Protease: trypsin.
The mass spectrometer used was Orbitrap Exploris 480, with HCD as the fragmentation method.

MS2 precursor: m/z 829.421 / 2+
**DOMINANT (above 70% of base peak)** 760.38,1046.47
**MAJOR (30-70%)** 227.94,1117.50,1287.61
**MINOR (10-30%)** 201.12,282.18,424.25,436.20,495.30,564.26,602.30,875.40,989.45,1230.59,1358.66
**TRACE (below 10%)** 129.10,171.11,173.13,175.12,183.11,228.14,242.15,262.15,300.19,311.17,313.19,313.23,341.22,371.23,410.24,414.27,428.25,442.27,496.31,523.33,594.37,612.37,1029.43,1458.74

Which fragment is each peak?
171.11 internal VA
173.13 a2+
175.12 y1+
183.11 b2-H2O+
201.12 b2+
228.14 internal VQ
242.15 internal AGL
262.15 y2+
282.18 b3-H2O+
300.19 b3+
313.19 internal AGLA
341.22 internal VAGL
371.23 b4+
410.24 b5-H2O+
428.25 b5+
436.20 y3+
523.33 b6-H2O+
564.26 y4+
594.37 b7-H2O+
612.37 b7+
760.38 y6+
875.40 y7+
989.45 y8+
1046.47 y9+
1117.50 y10+
1230.59 y11+
1287.61 y12+
1358.66 y13+

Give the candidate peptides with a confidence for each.
VTVAGLAGNDPVQC(pam)SR
Est. probability: 90%

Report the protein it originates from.
Parkinson disease protein 7 homolog (Park7, G5C551, Heterocephalus glaber), residues 33 to 48.

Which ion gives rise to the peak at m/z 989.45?
The ion at m/z 989.45 is y8+, corresponding to the last 8 residues (NDPVQCSR), charge 1+.